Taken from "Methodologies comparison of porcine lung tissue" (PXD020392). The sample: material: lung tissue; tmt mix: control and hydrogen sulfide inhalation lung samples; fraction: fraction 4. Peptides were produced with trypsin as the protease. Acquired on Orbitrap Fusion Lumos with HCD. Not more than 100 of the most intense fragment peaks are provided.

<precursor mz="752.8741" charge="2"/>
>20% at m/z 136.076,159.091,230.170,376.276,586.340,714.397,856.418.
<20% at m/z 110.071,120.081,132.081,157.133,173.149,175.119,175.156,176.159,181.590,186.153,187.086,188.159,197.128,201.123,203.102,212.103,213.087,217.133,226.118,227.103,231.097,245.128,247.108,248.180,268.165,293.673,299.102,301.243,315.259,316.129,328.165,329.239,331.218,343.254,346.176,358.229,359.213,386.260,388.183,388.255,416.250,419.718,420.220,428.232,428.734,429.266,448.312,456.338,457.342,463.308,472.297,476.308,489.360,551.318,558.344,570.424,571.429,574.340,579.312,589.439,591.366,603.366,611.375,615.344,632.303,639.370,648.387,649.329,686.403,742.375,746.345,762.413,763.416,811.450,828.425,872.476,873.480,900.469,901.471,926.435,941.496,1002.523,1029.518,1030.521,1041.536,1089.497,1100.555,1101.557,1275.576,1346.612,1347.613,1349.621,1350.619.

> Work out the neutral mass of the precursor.
Neutral mass: 1503.734 Da; formula: (m/z − 1.00728) × 2.

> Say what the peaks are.
y1	175.12
y5	649.33
y7	926.44
y8	1089.50
b1	416.25
b2	579.31
b3	742.38
b4	856.42
y3-NH3	388.18
y5-NH3	632.30
y6-NH3	746.35
a1	388.26
a2	551.32
a4	828.43
int. PFT-H2O	328.17
int. PFT	346.18
immonium F	120.08
immonium Y	136.08
immonium W	159.09
intact tag	230.17

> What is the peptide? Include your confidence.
{"[TMT6plex]-WYYNPFTER": "firm"}

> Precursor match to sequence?
Error in ppm: -0.9 (calculated m/z 752.8748).

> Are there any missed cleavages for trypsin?
There are none.

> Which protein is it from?
Kunitz-type protease inhibitor 1 (SPINT1, A0A8D0NKA8), residues 443 to 451 (other genes whose proteins hold it: 3).

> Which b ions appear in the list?
b1, b2, b3 and b4.